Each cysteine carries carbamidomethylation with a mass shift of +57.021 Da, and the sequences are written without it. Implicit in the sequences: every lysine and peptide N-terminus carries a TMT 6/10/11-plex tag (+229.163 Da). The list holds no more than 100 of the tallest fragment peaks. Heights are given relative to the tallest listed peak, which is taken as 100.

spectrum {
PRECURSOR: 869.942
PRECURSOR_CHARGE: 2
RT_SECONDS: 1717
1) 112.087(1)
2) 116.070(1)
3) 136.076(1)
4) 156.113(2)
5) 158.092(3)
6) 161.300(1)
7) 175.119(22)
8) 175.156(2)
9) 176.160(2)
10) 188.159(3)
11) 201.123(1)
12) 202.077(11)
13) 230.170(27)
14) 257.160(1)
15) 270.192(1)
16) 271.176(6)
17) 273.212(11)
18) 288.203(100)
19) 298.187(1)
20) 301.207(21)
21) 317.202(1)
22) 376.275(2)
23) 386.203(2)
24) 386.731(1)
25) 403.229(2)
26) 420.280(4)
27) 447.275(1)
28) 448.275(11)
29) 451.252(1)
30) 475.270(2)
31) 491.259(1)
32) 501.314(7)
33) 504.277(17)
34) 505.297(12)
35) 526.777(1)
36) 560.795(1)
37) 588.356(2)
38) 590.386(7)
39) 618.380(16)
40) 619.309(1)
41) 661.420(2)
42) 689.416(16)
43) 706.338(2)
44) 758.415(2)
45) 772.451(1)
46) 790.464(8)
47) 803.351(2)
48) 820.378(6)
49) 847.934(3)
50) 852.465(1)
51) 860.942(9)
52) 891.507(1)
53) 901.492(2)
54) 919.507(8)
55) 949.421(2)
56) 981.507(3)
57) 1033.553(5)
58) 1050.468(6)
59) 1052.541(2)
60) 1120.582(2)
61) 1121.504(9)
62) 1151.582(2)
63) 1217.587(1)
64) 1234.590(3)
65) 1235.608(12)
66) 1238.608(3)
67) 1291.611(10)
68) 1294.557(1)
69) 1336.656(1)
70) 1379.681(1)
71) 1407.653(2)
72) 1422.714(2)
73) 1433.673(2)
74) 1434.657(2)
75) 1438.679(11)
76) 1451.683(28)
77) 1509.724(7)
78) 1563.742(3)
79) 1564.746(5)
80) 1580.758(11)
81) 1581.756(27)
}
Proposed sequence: AFGLATENSDTDIR, near certain, 99%
Elemental formula: C71[13C]4H120N19[15N]O27 | Theoretical neutral mass: 1737.8736 Da | Bonds covered: 13 of 13 | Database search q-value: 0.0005 | Observed mass: 1737.869 Da
Annotation: 112.087 -> immonium R-NH3; 158.092 -> y1-NH3; 175.119 -> y1; 230.170 -> intact tag; 270.192 -> y2-H2O; 271.176 -> y2-NH3; 273.212 -> a1; 288.203 -> y2; 301.207 -> b1; 386.203 -> y3-NH3; 403.229 -> y3; 420.280 -> a2; 448.275 -> b2; 504.277 -> y4; 505.297 -> b3; 590.386 -> a4; 618.380 -> b4; 619.309 -> y5; 661.420 -> a5; 689.416 -> b5; 706.338 -> y6; 772.451 -> b6-H2O; 790.464 -> b6; 803.351 -> y7-NH3; 820.378 -> y7; 860.942 -> precursor-H2O(2+); 891.507 -> a7; 901.492 -> b7-H2O; 919.507 -> b7; 949.421 -> y8; 1033.553 -> b8; 1050.468 -> y9; 1120.582 -> b9; 1121.504 -> y10; 1234.590 -> y11; 1235.608 -> b10; 1291.611 -> y12; 1336.656 -> b11; 1433.673 -> b12-H2O; 1434.657 -> b12-NH3; 1438.679 -> y13; 1451.683 -> b12
Looks chimeric with: SGTLTYEAADQVVR/2 at m/z 869.96, with 475.270 -> b3; 501.314 -> y4; 588.356 -> b4; 758.415 -> y7; 852.465 -> b6; 981.507 -> b7; 1052.541 -> b8; 1238.608 -> b10; 1422.714 -> y13

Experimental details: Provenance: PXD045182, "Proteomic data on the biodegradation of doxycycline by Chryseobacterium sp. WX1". The sample was prepared from Chryseobacterium sp. P567. Sample details: strain: WX1; material: cells; time: 24 h; medium: doxycycline degradation medium. The digestion used trypsin. Instrument: Orbitrap Exploris 480, HCD.